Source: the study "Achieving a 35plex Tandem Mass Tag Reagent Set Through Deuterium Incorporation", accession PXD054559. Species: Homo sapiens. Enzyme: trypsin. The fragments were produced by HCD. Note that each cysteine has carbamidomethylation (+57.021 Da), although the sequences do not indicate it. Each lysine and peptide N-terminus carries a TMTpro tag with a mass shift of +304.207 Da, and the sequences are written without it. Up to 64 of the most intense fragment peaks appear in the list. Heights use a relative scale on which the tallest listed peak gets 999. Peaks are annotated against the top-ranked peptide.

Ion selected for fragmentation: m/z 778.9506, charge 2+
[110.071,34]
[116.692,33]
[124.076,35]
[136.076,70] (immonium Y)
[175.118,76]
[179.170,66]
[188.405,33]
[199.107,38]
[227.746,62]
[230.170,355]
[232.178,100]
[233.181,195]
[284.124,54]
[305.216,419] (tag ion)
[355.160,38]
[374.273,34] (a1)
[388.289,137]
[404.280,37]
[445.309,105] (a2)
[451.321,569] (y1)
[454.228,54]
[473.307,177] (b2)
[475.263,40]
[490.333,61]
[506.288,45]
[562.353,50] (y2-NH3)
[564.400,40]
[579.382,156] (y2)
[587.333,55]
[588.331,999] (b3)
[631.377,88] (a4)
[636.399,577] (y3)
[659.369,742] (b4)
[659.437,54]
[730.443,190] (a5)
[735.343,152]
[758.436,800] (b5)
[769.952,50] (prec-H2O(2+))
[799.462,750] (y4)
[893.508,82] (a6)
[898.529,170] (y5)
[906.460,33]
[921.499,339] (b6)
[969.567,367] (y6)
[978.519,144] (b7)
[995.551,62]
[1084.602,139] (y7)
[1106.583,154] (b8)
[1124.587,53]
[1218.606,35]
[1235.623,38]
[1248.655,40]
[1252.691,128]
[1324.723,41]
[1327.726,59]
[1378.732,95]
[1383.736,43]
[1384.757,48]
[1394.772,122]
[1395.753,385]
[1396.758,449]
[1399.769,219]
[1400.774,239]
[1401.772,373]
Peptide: PADAVYGQK, high, 99%
Modifications: only the fixed ones
Formula: C58[13C]14H115N13[15N]4O20
Precursor mass error: +0.7 ppm
Intensity explained: 63%
Bond coverage: 7 of 8
Taxon: Homo sapiens
Neutral mass: 1555.887 Da
Residues whose order the peaks leave open: P1-A2